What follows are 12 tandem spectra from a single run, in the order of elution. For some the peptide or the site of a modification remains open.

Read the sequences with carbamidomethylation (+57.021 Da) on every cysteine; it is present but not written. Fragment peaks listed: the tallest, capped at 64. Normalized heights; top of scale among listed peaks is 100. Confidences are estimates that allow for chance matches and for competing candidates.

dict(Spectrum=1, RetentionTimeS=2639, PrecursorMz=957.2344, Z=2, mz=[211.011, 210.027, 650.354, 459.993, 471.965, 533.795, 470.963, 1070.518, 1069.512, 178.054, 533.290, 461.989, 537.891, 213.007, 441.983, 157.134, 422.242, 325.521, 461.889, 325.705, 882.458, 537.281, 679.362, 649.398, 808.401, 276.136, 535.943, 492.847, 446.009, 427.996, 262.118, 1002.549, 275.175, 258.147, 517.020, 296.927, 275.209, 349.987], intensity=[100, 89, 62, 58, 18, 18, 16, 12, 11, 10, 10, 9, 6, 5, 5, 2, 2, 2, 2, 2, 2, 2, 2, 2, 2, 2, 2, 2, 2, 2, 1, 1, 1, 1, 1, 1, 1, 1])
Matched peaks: none made
Sequence: no confident match
Measured neutral mass: 1912.454 Da

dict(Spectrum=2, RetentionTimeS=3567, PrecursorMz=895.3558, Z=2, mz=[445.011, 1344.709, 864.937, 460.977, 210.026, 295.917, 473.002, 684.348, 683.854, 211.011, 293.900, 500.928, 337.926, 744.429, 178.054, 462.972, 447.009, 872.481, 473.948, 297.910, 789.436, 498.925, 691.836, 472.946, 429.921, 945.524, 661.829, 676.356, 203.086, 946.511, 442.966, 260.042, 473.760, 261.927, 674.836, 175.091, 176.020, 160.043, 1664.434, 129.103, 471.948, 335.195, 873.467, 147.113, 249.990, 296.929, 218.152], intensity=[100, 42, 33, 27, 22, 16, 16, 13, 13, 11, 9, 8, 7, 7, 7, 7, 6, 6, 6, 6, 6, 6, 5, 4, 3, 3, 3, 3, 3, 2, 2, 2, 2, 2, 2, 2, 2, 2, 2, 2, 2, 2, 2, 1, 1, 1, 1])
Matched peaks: none made
Sequence: unknown
Measured neutral mass: 1788.697 Da

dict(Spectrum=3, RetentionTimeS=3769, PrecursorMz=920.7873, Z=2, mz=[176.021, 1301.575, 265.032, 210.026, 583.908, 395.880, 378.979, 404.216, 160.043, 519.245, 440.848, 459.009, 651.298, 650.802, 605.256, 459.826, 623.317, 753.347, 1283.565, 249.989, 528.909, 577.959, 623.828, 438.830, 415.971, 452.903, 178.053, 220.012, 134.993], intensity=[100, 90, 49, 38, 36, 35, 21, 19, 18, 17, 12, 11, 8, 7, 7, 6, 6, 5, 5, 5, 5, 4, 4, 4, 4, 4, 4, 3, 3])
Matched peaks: none made
Sequence: none found
Measured neutral mass: 1839.560 Da

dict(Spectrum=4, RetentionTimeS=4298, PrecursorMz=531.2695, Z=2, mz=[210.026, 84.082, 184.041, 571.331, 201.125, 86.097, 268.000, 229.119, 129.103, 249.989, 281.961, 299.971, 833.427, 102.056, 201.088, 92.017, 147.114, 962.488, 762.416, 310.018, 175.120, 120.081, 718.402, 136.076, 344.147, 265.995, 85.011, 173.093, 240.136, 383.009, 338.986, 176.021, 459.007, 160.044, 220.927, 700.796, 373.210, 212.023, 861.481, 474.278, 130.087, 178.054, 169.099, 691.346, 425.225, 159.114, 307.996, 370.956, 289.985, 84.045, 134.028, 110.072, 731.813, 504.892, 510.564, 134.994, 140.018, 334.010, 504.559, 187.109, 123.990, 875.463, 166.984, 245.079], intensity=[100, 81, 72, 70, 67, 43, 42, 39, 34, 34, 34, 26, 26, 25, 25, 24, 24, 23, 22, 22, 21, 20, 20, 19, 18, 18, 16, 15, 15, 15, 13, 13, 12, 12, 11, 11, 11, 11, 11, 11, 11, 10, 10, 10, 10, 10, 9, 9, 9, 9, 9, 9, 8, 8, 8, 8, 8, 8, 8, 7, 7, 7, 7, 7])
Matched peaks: 147.11 (y_1); 474.28 (y_4); 571.33 (y_5); 718.40 (y_6); 833.43 (y_7); 229.12 (b_2); 344.15 (b_3); 129.10 (y_1-H2O); 130.09 (y_1-NH3); 201.13 (a_2); 425.23 (internal PPMV); 84.05 (immonium E-H2O); 84.08 (immonium K-NH3); 102.06 (immonium E); 120.08 (immonium F)
Sequence: VEDFPPMVK (high, 85%)
Chemical formula: C49H76N10O14S
Calculated mass: 1060.5263 Da
Mass error: -1.8 ppm
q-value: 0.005
Measured neutral mass: 1060.524 Da

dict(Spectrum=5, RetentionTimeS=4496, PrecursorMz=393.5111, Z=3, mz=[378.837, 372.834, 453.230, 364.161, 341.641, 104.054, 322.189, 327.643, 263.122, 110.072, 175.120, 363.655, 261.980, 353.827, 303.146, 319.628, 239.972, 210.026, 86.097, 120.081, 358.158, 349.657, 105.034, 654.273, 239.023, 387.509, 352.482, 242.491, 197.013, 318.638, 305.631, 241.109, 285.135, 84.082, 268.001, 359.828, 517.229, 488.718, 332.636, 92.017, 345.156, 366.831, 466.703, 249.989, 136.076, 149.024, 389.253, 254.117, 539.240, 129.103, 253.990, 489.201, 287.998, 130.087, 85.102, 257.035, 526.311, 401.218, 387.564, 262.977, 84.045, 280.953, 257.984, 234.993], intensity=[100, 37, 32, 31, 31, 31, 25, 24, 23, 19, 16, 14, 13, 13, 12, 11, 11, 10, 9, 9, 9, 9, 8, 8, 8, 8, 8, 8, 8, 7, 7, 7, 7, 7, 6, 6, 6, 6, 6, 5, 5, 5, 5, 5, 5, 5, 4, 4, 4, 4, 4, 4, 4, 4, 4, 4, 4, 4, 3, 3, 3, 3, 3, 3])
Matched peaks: none made
Sequence: none found
Measured neutral mass: 1177.511 Da

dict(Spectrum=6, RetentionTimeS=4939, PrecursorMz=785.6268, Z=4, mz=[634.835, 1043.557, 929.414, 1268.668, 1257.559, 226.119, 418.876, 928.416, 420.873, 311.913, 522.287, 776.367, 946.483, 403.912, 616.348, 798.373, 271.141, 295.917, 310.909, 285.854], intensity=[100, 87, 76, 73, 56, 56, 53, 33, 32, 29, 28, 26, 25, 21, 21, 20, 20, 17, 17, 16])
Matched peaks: none made
Sequence: none found
Measured neutral mass: 3138.478 Da

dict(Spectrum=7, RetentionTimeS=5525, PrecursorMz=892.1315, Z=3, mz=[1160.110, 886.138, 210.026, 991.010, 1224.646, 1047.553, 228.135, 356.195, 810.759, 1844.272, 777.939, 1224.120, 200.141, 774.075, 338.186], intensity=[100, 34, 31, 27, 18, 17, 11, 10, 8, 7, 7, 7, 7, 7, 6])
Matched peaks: 991.01 (y_18++); 1047.55 (y_19++); 1160.11 (y_22++); 228.14 (b_2); 356.20 (b_3); 338.19 (b_3-H2O); 200.14 (a_2); 886.14 (precursor-H2O+++)
Sequence: QVQPGALSISQATESGTVYRPSEIR (low, 60%)
Measured neutral mass: 2673.373 Da

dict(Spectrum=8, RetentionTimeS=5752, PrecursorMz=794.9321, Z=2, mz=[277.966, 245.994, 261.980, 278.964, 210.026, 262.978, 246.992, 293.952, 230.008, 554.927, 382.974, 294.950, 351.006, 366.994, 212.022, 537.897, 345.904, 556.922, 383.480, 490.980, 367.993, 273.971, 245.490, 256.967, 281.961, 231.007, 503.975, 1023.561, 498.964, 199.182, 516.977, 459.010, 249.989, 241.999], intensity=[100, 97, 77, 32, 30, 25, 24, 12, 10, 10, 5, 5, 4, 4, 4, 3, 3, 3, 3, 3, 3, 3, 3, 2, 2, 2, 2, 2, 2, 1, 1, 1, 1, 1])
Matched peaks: none made
Sequence: not identified
Measured neutral mass: 1587.850 Da

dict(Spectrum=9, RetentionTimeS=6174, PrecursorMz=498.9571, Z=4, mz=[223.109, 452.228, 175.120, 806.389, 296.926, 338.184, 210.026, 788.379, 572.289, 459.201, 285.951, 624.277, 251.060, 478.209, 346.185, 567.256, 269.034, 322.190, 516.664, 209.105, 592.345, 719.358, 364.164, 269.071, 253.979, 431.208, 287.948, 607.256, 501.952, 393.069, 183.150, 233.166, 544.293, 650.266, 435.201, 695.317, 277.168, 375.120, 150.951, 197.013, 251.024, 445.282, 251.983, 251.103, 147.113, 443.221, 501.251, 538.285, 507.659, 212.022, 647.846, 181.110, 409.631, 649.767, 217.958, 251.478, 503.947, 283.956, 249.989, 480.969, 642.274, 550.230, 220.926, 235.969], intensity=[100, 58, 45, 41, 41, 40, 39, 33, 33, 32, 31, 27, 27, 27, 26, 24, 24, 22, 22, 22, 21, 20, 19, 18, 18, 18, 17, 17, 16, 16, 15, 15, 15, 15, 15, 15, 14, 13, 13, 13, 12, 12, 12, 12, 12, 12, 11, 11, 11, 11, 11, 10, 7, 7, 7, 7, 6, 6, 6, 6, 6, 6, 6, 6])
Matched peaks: none made
Sequence: unknown
Measured neutral mass: 1991.799 Da

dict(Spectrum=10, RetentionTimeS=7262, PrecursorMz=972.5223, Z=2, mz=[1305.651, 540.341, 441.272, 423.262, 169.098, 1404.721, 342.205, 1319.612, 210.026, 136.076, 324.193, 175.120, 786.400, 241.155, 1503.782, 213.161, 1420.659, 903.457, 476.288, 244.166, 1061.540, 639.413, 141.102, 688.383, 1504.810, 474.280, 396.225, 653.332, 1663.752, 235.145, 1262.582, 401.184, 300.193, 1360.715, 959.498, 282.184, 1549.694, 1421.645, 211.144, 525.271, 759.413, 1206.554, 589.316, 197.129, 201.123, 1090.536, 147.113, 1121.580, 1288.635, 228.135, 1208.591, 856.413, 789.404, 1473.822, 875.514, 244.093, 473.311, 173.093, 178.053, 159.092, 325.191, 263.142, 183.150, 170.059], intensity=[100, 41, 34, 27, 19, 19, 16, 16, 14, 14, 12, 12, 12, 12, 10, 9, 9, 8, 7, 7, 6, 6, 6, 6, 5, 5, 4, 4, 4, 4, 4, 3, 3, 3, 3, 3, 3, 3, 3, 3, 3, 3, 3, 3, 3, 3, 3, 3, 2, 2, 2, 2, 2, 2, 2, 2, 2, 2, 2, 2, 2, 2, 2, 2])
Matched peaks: none made
Sequence: none found
Measured neutral mass: 1943.030 Da

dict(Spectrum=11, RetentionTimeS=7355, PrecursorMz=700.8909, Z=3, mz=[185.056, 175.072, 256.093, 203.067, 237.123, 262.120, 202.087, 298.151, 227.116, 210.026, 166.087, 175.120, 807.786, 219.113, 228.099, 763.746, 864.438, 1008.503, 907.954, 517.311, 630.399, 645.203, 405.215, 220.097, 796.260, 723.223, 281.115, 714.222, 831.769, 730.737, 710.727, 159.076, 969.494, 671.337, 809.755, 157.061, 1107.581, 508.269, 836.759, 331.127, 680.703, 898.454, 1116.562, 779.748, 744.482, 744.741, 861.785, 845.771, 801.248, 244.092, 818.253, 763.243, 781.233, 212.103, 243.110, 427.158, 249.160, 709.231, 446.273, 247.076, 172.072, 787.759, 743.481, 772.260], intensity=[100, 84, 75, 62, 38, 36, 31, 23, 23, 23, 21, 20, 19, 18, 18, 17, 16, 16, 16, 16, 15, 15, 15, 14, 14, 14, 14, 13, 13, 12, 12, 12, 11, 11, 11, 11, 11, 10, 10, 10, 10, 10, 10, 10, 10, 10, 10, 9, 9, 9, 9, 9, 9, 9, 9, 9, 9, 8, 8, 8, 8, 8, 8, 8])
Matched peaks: none made
Sequence: no reliable match
Measured neutral mass: 2099.651 Da

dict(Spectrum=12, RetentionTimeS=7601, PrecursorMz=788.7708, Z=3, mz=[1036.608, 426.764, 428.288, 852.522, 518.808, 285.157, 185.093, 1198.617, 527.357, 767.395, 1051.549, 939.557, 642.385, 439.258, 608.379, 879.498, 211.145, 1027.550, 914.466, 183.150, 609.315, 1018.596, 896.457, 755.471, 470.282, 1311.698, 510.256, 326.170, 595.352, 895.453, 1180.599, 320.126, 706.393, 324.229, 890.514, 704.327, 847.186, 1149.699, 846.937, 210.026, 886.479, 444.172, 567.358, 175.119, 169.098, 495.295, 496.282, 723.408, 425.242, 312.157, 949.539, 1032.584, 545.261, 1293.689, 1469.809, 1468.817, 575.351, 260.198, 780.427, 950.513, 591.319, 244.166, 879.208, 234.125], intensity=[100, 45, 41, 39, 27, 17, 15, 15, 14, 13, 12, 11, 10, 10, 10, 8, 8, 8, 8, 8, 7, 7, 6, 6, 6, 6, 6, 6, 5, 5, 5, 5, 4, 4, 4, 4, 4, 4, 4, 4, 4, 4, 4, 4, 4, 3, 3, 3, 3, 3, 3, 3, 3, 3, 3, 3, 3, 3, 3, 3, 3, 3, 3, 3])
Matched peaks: none made
Sequence: none found
Measured neutral mass: 2363.291 Da

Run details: Digestion was done with trypsin. Which instrument? Q Exactive.